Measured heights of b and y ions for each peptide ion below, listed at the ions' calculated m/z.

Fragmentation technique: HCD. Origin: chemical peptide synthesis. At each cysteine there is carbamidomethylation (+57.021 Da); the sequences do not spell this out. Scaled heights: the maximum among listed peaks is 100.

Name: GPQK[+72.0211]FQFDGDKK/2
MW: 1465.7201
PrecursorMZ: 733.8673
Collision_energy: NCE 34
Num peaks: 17
147.113 28 y1
155.081 31 b2
275.208 52 y2
283.140 42 b3
390.235 6 y3
447.256 40 y4
483.256 42 b4
562.283 35 y5
630.325 9 b5
705.357 19 y11++
709.352 42 y6
758.383 7 b6
837.410 28 y7
984.479 100 y8
1020.479 5 b8
1184.595 56 y9
1312.653 20 y10

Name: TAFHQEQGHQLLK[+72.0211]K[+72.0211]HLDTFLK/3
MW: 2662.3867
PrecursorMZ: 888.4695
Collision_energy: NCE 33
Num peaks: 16
147.113 59 y1
173.092 22 b2
204.136 15 y3++
260.197 100 y2
457.219 24 b4
508.313 38 y4
518.733 15 b9++
582.763 59 b10++
623.340 20 y5
639.305 14 b11++
795.905 13 b13++
873.483 33 y7
964.492 20 b15++
1036.459 22 b9
1073.599 25 y8
1386.799 29 y10

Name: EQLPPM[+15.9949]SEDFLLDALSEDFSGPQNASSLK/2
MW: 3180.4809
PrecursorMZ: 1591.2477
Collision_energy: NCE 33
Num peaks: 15
147.113 37 y1
258.108 100 b2
260.197 28 y2
347.229 54 y3
371.193 22 b3
434.261 79 y4
505.298 62 y5
619.341 85 y6
844.452 87 y8
901.474 85 y9
988.506 69 y10
1135.574 62 y11
1250.601 36 y12
1466.676 73 y14
1650.797 37 y16

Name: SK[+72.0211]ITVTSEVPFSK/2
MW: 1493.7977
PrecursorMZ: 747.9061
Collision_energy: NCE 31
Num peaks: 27
147.113 5 y1
234.145 13 y2
288.155 100 b2
351.705 1 b6++
381.213 4 y3
401.239 30 b3
447.732 1 y8++
478.266 87 y4
497.266 1 y9++
502.287 10 b4
577.334 12 y5
601.356 2 b5
631.337 1 b11++
702.403 1 b6
704.390 1 y12++
706.377 4 y6
789.435 1 b7
793.409 11 y7
894.457 31 y8
918.478 1 b8
993.525 12 y9
1017.546 1 b9
1094.573 38 y10
1114.599 1 b10
1207.657 21 y11
1348.699 1 b12
1407.773 1 y12

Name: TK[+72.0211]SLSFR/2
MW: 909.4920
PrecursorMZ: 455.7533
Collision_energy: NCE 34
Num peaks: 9
175.119 56 y1
261.655 6 y4++
302.171 3 b2
322.187 41 y2
389.203 1 b3
409.219 3 y3
522.303 100 y4
609.336 18 y5
809.452 1 y6

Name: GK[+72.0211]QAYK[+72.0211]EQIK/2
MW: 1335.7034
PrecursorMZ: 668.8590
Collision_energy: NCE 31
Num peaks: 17
147.113 25 y1
258.145 100 b2
260.197 12 y2
386.203 23 b3
388.255 9 y3
410.714 1 b6++
440.742 6 y6++
457.241 7 b4
517.298 18 y4
539.264 2 b8++
620.304 4 b5
640.348 4 y9++
717.414 29 y5
880.477 43 y6
949.463 1 b7
951.515 52 y7
1079.573 43 y8

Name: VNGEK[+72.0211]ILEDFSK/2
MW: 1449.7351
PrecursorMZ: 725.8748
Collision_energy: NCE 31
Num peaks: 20
147.113 45 y1
214.119 79 b2
234.145 47 y2
271.140 20 b3
381.213 44 y3
400.183 11 b4
426.229 6 y7++
496.240 50 y4
600.299 5 b5
609.306 2 b10++
619.319 11 y10++
625.283 38 y5
676.341 2 y11++
738.367 100 y6
851.451 69 y7
955.509 11 b8
1051.567 59 y8
1180.610 15 y9
1237.631 36 y10
1351.674 6 y11

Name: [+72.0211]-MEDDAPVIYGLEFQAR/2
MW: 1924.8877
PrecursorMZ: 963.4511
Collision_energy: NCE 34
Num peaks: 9
175.119 56 y1
246.156 7 y2
521.283 21 y4
820.431 37 y7
983.495 74 y8
1096.579 41 y9
1195.647 11 y10
1292.700 100 y11
1363.737 12 y12

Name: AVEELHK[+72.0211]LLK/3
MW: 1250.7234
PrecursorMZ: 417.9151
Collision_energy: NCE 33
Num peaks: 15
147.113 100 y1
171.113 32 b2
187.144 2 y3++
260.197 38 y2
355.732 42 y5++
373.281 17 y3
412.274 23 y6++
476.795 6 y7++
541.316 14 y8++
573.397 68 y4
590.850 4 y9++
710.456 62 y5
823.540 30 y6
952.583 13 y7
1081.625 7 y8